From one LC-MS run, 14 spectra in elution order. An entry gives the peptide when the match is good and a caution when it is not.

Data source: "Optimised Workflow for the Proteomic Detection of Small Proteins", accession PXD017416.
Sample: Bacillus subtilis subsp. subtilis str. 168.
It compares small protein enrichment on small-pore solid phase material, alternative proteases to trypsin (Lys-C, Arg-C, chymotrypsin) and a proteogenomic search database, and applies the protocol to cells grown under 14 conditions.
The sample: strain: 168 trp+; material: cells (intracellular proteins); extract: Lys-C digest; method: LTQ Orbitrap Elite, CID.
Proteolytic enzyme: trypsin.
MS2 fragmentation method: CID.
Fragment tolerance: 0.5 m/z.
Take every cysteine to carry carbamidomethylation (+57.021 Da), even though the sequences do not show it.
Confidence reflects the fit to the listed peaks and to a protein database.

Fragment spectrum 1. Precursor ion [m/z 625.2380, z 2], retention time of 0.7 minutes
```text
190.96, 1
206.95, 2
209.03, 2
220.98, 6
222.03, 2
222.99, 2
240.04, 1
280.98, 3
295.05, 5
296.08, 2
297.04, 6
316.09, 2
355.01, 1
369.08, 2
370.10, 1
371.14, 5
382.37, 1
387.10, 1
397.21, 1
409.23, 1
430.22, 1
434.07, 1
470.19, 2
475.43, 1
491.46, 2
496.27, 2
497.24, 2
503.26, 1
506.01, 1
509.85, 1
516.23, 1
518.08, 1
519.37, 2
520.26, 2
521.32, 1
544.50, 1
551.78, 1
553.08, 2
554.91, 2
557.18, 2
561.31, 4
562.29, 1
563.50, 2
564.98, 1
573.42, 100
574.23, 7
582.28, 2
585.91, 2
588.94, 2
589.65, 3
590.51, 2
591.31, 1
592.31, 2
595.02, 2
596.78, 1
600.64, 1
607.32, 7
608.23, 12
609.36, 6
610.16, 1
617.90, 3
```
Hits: no reliable match

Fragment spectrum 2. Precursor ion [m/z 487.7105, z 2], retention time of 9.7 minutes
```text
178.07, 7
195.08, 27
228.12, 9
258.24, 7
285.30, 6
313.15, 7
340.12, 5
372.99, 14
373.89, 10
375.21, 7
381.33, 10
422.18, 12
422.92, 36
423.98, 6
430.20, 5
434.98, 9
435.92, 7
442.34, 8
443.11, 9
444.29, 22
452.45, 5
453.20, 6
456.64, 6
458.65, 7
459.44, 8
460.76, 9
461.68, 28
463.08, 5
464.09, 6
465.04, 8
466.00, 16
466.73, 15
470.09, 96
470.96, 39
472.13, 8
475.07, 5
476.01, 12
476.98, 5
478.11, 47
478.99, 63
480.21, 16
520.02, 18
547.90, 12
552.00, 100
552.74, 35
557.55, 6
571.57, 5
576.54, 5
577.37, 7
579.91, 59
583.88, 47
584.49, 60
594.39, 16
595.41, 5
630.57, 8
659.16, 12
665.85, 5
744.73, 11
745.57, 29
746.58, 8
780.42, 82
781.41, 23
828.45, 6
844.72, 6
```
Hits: unassigned

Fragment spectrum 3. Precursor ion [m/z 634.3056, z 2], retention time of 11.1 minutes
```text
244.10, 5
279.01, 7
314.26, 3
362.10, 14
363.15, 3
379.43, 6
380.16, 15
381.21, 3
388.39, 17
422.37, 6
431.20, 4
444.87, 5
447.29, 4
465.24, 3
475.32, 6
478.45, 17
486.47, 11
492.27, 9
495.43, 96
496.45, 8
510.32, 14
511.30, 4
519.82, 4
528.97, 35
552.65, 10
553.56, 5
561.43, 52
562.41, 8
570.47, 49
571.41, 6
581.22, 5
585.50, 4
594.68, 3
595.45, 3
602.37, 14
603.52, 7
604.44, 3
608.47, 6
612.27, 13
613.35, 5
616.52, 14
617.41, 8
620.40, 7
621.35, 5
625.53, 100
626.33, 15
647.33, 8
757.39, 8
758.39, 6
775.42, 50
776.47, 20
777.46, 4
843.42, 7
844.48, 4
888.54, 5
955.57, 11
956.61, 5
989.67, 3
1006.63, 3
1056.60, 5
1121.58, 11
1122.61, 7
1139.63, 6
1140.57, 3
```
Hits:
1. YDTIHGRYDK (98%)
Source protein: Glyceraldehyde-3-phosphate dehydrogenase 2 (gapB, O34425)
Order not fixed by the main ion series: Y1-D2, H5-G6
Assignments: y(2)-18 (244.10) | b(2) (279.01) | b(3)-18 (362.10) | b(3)-18 iso1 (363.15) | b(3) (380.16) | b(3) iso1 (381.21) | y(6)^2+ (388.39) | y(7)^2+ (444.87) | a(4) (465.24) | b(4)-18 (475.32) | y(8)-18^2+ (486.47) | y(8)^2+ (495.43) | b(9)^2+ (561.43) | y(4) (581.22) | a(5) (602.37) | b(5)-18 (612.27) | b(5)-18 iso1 (613.35) | y(5)-18 (620.40) | precursor-18^2+ (625.53) | y(6)-18 (757.39) | y(6) (775.42) | y(6) iso1 (776.47) | b(7) (843.42) | b(7) iso1 (844.48) | y(7) (888.54) | b(8) (1006.63) | b(9) (1121.58) | b(9) iso1 (1122.61)

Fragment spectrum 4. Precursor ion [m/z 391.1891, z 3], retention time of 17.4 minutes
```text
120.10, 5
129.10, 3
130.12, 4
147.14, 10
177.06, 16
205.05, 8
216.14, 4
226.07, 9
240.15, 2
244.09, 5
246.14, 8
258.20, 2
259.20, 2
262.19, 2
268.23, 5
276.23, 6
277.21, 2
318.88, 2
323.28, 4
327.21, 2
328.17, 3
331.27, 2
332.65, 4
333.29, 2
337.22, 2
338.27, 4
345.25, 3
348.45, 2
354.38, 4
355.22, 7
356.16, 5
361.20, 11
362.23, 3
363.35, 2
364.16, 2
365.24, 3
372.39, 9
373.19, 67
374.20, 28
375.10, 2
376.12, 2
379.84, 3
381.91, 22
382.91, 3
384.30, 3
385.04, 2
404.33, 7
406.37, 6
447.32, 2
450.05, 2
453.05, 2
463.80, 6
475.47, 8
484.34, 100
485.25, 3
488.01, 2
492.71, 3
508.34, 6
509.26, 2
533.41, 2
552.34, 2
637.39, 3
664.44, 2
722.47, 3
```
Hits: unidentified

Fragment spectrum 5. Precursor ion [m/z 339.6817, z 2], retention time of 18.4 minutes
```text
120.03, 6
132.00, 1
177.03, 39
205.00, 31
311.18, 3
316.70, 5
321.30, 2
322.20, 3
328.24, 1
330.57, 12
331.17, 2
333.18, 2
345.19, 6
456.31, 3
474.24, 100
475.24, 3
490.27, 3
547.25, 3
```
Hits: no peptide assigned

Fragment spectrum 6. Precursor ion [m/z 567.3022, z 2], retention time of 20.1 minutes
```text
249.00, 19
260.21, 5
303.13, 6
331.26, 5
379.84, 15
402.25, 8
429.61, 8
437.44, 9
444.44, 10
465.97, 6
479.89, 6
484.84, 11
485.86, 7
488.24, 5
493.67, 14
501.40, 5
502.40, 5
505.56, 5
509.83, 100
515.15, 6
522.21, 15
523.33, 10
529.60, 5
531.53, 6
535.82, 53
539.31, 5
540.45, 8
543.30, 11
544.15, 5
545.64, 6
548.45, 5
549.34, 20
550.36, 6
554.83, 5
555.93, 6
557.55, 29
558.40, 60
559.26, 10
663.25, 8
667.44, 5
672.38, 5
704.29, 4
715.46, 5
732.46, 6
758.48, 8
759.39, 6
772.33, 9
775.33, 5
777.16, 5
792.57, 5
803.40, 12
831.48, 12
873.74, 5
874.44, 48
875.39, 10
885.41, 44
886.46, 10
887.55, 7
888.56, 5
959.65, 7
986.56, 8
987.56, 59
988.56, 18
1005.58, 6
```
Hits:
1. DMETRVAAIK (98%)
Source protein: Quinolinate synthase (nadA, Q9KWZ1)
Order not fixed by the main ion series: T4-R5
Assignments: y(2) (260.21) | y(3) (331.26) | y(7)^2+ (379.84) | y(4) (402.25) | y(8)^2+ (444.44) | y(5) (501.40) | y(9)^2+ (509.83) | precursor-18^2+ (558.40) | b(6)-17 (715.46) | b(6) (732.46) | y(7) (758.48) | b(7) (803.40) | b(8) (874.44) | b(8) iso1 (875.39) | b(9) (987.56) | b(9) iso1 (988.56)

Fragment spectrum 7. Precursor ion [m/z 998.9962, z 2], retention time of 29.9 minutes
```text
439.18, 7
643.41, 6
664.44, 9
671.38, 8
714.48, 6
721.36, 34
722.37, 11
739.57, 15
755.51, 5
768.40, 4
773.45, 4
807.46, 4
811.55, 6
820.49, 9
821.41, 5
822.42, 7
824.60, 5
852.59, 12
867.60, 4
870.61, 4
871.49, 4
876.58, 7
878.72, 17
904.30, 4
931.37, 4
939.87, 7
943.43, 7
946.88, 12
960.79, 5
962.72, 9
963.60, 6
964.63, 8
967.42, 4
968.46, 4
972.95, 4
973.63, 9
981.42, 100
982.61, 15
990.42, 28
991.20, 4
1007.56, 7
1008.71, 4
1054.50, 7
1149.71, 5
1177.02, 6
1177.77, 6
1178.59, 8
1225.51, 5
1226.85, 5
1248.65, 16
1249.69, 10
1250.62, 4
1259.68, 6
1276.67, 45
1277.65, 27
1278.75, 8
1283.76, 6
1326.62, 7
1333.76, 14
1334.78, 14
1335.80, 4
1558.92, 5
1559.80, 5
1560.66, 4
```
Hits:
1. NMRLGVTGNSFVGPQYEK (99%)
Source protein: Homoserine dehydrogenase (hom, P19582)
Order not fixed by the main ion series: N1-M2, R3-V6, T7-N9, P14-Q15, Y16-K18
Assignments: y(3) (439.18) | a(6) (643.41) | y(5) (664.44) | b(6) (671.38) | y(6) (721.36) | y(6) iso1 (722.37) | b(7)-17 (755.51) | b(8)-18 (811.55) | y(7) (820.49) | y(7) iso1 (821.41) | b(16)-18^2+ (852.59) | y(16)^2+ (876.58) | b(9) (943.43) | y(8) (967.42) | y(9) (1054.50) | a(11) (1149.71) | a(12) (1248.65) | b(12)-17 (1259.68) | b(12) (1276.67) | b(12) iso1 (1277.65) | y(12) (1326.62) | b(13) (1333.76) | b(13) iso1 (1334.78) | b(15) (1558.92) | b(15) iso1 (1559.80)

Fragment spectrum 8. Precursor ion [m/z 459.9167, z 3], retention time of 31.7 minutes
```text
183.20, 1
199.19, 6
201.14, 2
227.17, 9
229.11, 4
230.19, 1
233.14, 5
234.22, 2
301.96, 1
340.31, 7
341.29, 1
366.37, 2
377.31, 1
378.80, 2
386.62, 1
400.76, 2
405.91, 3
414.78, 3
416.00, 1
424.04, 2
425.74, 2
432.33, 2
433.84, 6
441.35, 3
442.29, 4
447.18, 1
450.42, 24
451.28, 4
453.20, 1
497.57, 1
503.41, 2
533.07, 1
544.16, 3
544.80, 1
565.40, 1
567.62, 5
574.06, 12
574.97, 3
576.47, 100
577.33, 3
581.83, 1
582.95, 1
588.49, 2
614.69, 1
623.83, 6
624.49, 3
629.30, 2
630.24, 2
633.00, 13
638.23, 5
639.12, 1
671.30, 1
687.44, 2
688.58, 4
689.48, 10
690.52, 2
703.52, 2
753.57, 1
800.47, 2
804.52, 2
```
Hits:
1. LIEFAINTSQNK (65%)
2. something unlisted (35%)
Assignments: a(2) (199.19) | b(2) (227.17) | b(5) (574.06) | b(5) iso1 (574.97) | y(10)^2+ (576.47) | y(11)^2+ (633.00) | b(6) (687.44) | y(7) (804.52)

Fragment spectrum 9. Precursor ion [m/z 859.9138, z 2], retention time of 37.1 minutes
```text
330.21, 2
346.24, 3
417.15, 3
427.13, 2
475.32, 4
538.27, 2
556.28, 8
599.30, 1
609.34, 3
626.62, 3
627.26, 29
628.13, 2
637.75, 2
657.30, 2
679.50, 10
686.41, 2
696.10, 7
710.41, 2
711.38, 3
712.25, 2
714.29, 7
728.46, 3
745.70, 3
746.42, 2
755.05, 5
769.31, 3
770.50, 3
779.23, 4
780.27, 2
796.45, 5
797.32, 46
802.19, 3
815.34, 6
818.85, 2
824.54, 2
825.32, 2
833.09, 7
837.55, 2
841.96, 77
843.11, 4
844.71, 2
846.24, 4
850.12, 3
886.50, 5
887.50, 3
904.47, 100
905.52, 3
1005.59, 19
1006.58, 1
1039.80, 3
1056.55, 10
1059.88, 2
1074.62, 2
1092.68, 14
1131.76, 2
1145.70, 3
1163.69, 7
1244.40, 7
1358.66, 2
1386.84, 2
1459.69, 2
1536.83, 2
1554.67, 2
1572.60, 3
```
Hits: unknown

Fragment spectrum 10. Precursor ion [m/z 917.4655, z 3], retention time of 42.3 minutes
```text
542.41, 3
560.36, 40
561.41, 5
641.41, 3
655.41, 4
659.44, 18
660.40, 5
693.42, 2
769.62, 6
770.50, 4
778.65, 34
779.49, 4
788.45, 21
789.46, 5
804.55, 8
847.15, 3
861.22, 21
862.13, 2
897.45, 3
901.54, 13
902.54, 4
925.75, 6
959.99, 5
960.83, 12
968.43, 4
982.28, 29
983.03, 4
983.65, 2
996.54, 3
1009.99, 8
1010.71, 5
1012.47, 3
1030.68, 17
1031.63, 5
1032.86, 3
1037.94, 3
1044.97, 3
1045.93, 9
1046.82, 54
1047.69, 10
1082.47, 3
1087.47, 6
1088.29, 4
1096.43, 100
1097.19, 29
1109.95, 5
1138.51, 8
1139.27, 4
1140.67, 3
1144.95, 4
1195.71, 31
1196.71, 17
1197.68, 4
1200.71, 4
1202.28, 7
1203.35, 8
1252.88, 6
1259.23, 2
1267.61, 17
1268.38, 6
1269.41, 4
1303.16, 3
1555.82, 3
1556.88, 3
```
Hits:
1. GATEFSSTYIKADALVFFNKAEANR (30%)
2. something unlisted (70%)
Assignments: y(5)-18 (542.41) | y(5) (560.36) | y(5) iso1 (561.41) | b(15)^2+ (778.65) | b(17)^2+ (901.54) | y(9) or b(20)^2+ (1096.43) | y(10) (1195.71) | b(15) (1555.82) | b(15) iso1 (1556.88)

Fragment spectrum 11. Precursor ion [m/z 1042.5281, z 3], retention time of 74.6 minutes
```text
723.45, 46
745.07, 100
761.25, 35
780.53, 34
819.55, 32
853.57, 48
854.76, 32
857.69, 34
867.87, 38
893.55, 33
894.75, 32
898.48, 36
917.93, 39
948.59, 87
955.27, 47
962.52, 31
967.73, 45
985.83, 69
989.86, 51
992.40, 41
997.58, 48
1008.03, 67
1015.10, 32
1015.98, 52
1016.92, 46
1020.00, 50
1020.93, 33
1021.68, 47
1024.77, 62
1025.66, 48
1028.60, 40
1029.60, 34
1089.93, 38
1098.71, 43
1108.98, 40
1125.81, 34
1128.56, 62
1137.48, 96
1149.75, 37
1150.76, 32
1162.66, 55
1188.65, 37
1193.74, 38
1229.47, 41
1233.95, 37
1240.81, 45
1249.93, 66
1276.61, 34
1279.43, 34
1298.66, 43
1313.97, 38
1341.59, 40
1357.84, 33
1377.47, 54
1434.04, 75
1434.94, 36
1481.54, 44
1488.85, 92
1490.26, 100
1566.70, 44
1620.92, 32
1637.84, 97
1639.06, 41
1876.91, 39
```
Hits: none found

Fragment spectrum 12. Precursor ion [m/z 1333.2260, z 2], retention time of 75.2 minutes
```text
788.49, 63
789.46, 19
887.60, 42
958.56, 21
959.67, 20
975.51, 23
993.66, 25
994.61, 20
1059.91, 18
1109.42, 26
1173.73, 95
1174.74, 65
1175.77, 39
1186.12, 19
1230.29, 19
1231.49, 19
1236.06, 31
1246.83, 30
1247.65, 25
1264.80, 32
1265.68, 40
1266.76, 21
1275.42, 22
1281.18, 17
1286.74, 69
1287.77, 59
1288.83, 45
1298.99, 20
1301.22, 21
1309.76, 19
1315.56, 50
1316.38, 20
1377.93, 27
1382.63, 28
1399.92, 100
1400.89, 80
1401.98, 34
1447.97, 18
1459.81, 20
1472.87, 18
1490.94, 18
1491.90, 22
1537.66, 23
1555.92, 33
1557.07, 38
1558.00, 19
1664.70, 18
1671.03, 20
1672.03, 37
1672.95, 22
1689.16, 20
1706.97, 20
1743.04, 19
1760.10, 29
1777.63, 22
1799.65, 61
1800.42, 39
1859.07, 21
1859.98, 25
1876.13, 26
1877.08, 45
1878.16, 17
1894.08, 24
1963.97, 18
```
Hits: none found

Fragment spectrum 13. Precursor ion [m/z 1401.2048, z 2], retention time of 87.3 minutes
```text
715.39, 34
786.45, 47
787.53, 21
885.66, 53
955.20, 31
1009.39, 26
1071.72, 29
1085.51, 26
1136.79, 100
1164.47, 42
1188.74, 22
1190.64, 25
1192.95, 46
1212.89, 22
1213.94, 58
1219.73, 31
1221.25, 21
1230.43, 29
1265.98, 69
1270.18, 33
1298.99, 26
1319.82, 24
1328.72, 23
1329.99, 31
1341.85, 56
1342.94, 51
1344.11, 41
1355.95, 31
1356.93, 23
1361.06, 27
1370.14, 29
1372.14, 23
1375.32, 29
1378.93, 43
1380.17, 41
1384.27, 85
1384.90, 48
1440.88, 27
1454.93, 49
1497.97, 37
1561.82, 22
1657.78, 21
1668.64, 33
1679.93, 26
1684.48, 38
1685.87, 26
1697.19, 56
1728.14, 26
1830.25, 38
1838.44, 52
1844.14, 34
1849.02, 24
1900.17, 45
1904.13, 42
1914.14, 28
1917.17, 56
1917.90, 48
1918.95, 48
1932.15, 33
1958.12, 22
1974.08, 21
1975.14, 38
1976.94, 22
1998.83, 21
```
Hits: no confident match

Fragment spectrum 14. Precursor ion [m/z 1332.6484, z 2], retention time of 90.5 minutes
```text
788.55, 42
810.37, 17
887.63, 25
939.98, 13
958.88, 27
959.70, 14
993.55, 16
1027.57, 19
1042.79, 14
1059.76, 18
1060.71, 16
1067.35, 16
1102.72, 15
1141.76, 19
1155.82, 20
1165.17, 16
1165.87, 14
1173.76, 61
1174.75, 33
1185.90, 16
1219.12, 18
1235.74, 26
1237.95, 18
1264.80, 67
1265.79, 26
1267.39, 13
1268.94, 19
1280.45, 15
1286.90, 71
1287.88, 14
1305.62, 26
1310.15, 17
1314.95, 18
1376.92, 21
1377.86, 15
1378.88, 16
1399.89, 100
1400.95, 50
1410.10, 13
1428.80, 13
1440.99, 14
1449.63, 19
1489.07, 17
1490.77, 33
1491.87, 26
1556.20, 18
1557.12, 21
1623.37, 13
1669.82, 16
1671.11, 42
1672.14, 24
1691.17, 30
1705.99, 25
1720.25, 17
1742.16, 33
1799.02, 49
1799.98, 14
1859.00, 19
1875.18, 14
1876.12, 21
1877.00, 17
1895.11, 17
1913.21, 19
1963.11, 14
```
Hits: no reliable match